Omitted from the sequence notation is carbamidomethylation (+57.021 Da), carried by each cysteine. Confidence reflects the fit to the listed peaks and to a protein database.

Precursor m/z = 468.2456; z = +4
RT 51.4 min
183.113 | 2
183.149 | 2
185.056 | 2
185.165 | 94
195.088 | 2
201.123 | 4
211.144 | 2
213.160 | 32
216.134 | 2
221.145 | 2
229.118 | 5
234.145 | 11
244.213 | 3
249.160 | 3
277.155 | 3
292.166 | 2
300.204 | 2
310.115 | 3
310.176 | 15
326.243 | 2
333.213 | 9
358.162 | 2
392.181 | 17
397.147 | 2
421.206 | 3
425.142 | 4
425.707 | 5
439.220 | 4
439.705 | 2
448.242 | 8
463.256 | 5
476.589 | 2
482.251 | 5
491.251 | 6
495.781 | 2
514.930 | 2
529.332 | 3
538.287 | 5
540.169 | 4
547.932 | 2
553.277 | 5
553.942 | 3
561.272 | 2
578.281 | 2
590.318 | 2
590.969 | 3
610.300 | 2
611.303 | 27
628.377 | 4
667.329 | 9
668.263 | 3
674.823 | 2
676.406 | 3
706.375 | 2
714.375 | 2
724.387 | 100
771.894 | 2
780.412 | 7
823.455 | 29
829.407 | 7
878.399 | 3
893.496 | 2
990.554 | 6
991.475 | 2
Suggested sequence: VIDDGHDKPLIEVEYK - firm, 99%
PTMs: none | Molecular formula: C84H132N20O28 | Theoretical neutral mass: 1868.9520 Da | Intensity explained: 45% | Residues whose order the peaks leave open: G5-K8, Y15-K16
Assigned peaks: 310.176: y2, 439.220: y3, 538.287: y4, 667.329: y5, 780.412: y6, 893.496: y7, 990.554: y8, 495.781: y8^2, 714.375: y12^2, 476.589: y12^3, 771.894: y13^2, 514.930: y13^3, 829.407: y14^2, 553.277: y14^3, 590.969: y15^3, 213.160: b2, 292.166: y2-H2O, 421.206: y3-H2O, 185.165: a2, 310.115: internal DGH, 358.162: internal EVE, 392.181: internal VEY, 425.142: internal DDGH
Further peaks fit a co-eluting peptide: IVLYDVSK (2+), giving 234.145: y2, 326.243: b3, 333.213: y3, 448.242: y4, 611.303: y5, 724.387: y6, 823.455: y7

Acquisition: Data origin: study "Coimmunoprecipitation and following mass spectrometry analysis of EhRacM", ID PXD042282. The sample originates from Entamoeba histolytica HM-1:IMSS. Experimental condition: strain: HM-1:IMSS; material: trophozoites; genotype: HA-EhRacM overexpression; treatment: DSP crosslinking; medium: BIS medium; extract: anti-HA co-immunoprecipitation eluate. Proteins were digested with trypsin. Mass spectrometer: Orbitrap Fusion Lumos.